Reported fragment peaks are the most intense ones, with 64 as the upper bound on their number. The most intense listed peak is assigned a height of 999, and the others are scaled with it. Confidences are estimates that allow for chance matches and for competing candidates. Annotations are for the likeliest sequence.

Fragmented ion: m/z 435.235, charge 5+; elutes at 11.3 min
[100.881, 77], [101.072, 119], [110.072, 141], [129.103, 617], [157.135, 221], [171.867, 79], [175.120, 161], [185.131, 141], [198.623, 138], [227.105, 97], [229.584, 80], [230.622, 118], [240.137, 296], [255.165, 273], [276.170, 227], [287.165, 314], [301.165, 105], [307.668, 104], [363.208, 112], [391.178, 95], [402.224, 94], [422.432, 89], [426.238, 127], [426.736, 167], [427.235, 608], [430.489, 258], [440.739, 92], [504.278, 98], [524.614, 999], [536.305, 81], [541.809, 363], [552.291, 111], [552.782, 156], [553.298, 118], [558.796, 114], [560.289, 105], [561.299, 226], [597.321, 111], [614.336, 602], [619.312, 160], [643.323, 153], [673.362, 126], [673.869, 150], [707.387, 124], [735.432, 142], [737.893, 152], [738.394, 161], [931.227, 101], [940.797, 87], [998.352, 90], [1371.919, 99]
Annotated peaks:
y1 +R: 175.12
y2 +T: 276.17
y4 +VE: 504.28
y5 +D: 619.31
y11^2: 673.36
y12^2 +E: 737.89
y13^3 +P: 524.61
b3 +SM(ox)R: 391.18
b5^2 +PL: 301.17
precursor-64^5: 422.43
Imm-H: 110.07
y11^2 13C: 673.87
y12^2 13C: 738.39
Hits:
1. SM(ox)RPLPEKYHGLKDVETR, probable
PTMs: oxidation on M2
Chemical formula: C94H154N28O29S
Calculated mass: 2171.1157 Da
Bond coverage: 8 of 17
From protein: Lysine--tRNA ligase (lysS, A0A4P6HML2)
Measured neutral mass: 2171.139 Da

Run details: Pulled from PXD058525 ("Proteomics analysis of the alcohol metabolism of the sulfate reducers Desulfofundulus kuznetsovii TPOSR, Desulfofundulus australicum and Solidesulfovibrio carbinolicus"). Experimental condition: material: cells; genotype: wild type; treatment: electron donor: ethanol; dose: 20 mM; medium: sulfate basal medium with cobalt and vitamin B12; time: mid-exponential phase. Digestion was done with trypsin. Mass spectrometer Orbitrap Exploris 480, fragmentation HCD.